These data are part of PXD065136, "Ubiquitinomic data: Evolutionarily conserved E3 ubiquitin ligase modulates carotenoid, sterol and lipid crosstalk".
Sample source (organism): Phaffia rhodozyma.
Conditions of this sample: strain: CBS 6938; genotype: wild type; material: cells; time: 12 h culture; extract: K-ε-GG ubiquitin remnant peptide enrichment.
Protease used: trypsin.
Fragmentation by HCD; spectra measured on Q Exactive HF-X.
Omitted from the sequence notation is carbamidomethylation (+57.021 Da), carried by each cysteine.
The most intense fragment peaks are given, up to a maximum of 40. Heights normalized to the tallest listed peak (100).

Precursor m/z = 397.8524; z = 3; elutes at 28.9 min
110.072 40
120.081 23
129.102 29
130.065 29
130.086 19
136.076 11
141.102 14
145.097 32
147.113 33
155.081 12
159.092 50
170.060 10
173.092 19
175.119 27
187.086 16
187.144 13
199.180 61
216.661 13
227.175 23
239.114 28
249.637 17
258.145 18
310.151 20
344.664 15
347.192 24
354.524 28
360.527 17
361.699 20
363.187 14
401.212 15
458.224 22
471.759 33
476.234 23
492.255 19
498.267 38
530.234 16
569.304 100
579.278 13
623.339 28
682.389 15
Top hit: THAYGWEAEK
ID confidence: 99%
Elemental formula: C54H74N14O17 | Theoretical neutral mass: 1190.5356 Da | Error: -0.2 ppm | Bond coverage: 6 of 9 | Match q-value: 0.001 | Order not fixed by the main ion series: T1-H2, Y4-G5, A8-E9
Fragment annotation: 110.072 -> imm H | 129.102 -> y1-H2O | 130.086 -> y1-NH3 | 136.076 -> imm Y | 147.113 -> y1 | 159.092 -> imm W | 239.114 -> b2 | 258.145 -> y2-H2O | 310.151 -> b3 | 347.192 -> y3 | 458.224 -> y4-H2O | 476.234 -> y4 | 530.234 -> b5